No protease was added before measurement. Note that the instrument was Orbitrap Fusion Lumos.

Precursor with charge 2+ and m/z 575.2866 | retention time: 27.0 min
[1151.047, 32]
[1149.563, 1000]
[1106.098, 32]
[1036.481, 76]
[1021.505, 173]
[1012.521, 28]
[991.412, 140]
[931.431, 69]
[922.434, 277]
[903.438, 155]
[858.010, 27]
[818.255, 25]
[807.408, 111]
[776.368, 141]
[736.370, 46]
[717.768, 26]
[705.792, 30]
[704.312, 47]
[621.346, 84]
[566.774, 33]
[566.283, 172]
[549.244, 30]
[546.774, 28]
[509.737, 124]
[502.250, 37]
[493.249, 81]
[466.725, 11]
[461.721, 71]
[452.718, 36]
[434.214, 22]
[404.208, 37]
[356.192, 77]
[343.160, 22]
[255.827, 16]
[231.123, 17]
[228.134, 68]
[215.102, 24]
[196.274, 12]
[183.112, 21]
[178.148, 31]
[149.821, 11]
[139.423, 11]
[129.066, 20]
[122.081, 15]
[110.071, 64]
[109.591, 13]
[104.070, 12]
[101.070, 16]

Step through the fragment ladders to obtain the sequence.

With m/z 575.2866 and charge 2+, the precursor has a neutral mass of 1148.559 Da.

With water plus a proton (19.018) as the starting point, the y ladder from the C-terminus reads:
y 356.192: +337.174 = a stretch that the mass alone does not identify
y 493.249: +137.057 = H
y 621.346: +128.097 = K
y 736.370: +115.024 = D
y 807.408: +71.038 = A
y 922.434: +115.026 = D
y 1021.505: +99.071 = V
Subtracting the last y ion from MH+: 128.06 = tentatively Q, or A + G, order unknown

The b ions, taken from the N-terminus, build up from a proton (1.007):
b 129.066: +128.059 = tentatively Q, or A + G, order unknown
b 228.134: +99.068 = V
b 343.160: +115.026 = D
b 931.431: +588.271 = a stretch that the mass alone does not identify
Remaining mass between the last b ion and MH+ - H2O: 200.12 = tentatively L/I + S, or T + V, order unknown

From b 931.431, y 356.192 and the neutral mass: 137.05 = H

These steps get as far as <128.059>VDADKHH<200.12>, leaving the gaps open.

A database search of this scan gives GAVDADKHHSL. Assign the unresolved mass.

128.059 Da is GA, whose residues add up to 128.059.
200.12 Da is SL, whose residues add up to 200.116.
Total: 1148.557 Da calculated, 1148.559 Da from the precursor.

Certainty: 99%
Annotated peaks:
- 101.070: a2
- 110.071: Imm-H
- 129.066: b2
- 215.102: internal VD
- 228.134: b3
- 343.160: b4
- 356.192: y3
- 404.208: y7^2
- 452.718: y8-H2O^2
- 461.721: y8^2
- 493.249: y4
- 502.250: y9-H2O^2
- 509.737: b10^2
- 546.774: y10^2
- 566.283: precursor-H2O^2
- 566.774: precursor-NH3^2
- 621.346: y5
- 736.370: y6
- 776.368: b8-H2O
- 807.408: y7
- 903.438: a9
- 922.434: y8
- 931.431: b9
- 1021.505: y9
- 1149.563: precursor